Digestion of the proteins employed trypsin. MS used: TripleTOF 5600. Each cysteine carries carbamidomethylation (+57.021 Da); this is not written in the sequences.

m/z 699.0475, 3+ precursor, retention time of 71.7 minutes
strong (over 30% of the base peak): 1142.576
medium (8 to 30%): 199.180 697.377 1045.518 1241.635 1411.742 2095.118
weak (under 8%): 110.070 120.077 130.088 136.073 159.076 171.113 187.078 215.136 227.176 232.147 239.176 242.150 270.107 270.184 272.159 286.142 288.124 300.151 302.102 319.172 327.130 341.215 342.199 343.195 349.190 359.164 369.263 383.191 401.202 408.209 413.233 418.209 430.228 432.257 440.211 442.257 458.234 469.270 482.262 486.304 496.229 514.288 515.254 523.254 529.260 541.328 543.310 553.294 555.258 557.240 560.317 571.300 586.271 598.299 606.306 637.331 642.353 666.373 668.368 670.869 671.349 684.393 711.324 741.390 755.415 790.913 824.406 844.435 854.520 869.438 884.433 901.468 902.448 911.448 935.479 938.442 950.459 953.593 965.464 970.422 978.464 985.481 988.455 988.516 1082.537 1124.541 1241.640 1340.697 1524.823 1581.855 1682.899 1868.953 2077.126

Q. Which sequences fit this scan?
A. LLDATGIAVVPGSGFHQISGR, near certain, 99%

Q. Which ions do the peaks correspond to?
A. 1142.576 y11; 2095.118 prec; 1411.742 y14; 199.180 a2; 1045.518 y10; 697.377 y6; 110.070 H immonium; 1241.640 y12; 342.199 b3; 514.288 b5; 1581.855 y16; 1682.899 y17; 242.150 int QI; 670.869 y13++; 1868.953 y19; 343.195 int ATGI; 227.176 b2; 901.468 y8; 1124.541 y11-H2O; 684.393 b7; 171.113 int GI; 571.300 b6; 553.294 b6-H2O; 401.202 int LDAT; 560.317 y5; 272.159 int TGI; 413.233 b4; 432.257 y4; 884.433 y8-NH3; 523.254 y10++; 319.172 y3; 844.435 y7; 1340.697 y13; 159.076 int TG; 1524.823 y15; 349.190 y6++; 666.373 b7-H2O